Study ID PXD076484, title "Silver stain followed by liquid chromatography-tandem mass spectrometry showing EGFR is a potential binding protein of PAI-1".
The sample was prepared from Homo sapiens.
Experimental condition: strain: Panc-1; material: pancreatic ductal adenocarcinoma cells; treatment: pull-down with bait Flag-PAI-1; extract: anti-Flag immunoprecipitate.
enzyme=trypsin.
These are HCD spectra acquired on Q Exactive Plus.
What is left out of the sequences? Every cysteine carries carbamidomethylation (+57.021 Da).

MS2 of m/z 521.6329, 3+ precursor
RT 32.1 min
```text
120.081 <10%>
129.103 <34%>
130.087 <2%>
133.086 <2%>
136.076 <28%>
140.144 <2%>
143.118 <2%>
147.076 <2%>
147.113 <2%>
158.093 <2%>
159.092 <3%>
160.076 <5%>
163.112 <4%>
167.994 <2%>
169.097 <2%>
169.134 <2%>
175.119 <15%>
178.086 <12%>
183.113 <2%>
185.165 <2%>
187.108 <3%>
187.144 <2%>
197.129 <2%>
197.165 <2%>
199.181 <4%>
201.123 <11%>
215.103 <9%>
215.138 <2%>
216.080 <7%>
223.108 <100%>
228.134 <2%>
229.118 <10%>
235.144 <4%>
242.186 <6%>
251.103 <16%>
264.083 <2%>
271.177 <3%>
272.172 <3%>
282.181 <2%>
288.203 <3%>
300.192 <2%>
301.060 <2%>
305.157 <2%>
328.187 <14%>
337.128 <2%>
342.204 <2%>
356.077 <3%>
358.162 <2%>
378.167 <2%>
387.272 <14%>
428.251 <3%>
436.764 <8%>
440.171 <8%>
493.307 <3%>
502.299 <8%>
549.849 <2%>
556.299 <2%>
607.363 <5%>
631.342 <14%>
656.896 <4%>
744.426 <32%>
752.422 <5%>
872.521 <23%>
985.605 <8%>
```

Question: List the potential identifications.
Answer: SYVDLLKLEDVLR (0.99)

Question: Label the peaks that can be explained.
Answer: 175.119 (y1+), 288.203 (y2+), 387.272 (y3+), 502.299 (y4+), 631.342 (y5+), 744.426 (y6+), 872.521 (y7+), 436.764 (y7++), 985.605 (y8+), 493.307 (y8++), 549.849 (y9++), 607.363 (y10++), 656.896 (y11++), 251.103 (b2+), 158.093 (y1-NH3+), 271.177 (y2-NH3+), 428.251 (y7-NH3++), 223.108 (a2+), 187.108 (VD-CO internal), 201.123 (DL-CO internal), 215.103 (VD internal), 229.118 (DL internal), 242.186 (LK internal), 328.187 (VDL internal), 342.204 (DLL internal), 358.162 (LED internal), 378.167 (YVD internal), 136.076 (Imm-Y)

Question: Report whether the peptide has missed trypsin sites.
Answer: Missed cleavage count: 1; located after K7.

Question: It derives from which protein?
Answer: N-alpha-acetyltransferase 15, NatA auxiliary subunit (NAA15, Q9BXJ9), residues 537 to 549.

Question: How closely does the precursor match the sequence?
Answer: Calc. m/z 521.6311, error +3.4 ppm.

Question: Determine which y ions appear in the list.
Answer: y1, y2, y3, y4, y5, y6, y7, y8, y9, y10 and y11.